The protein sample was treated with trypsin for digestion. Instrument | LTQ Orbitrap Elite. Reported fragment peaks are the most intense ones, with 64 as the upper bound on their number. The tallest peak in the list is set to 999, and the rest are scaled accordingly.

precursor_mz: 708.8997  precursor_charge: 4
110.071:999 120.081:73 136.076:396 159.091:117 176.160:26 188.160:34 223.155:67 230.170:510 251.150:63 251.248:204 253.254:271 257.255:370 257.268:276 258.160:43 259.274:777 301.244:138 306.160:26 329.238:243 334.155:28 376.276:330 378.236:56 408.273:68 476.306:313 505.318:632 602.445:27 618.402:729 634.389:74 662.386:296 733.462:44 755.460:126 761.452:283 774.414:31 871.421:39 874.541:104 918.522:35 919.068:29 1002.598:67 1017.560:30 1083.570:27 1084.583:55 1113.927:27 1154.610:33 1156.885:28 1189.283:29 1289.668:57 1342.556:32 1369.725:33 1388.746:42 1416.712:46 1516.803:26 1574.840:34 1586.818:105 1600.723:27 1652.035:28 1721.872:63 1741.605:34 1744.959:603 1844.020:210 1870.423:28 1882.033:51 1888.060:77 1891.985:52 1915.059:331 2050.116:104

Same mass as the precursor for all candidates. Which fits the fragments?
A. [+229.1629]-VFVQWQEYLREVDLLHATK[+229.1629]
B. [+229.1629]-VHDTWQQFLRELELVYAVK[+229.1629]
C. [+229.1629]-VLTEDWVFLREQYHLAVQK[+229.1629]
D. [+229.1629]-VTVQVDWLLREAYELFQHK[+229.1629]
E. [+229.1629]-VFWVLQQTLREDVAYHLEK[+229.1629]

Candidate E. The b and y ions that match come to 4 for A, 2 for B, 2 for C, 2 for D and 15 for E.

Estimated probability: 99%
Peak annotations:
| m/z | ion |
|---|---|
| 376.276 | y1 |
| 505.318 | y2 |
| 618.402 | y3 |
| 755.460 | y4 |
| 378.236 | y4++ |
| 918.522 | y5 |
| 329.238 | b1 |
| 476.306 | b2 |
| 662.386 | b3 |
| 761.452 | b4 |
| 874.541 | b5 |
| 1002.598 | b6 |
| 1744.959 | b12 |
| 1844.020 | b13 |
| 1915.059 | b14 |
| 301.244 | a1 |
| 634.389 | a3 |
| 733.462 | a4 |
| 223.155 | int(HL-CO) |
| 251.150 | int(HL) |
| 306.160 | int(FW-CO) |
| 334.155 | int(FW) |
| 110.071 | Imm-H |
| 120.081 | Imm-F |
| 136.076 | Imm-Y |
| 159.091 | Imm-W |
| 230.170 | tag ion |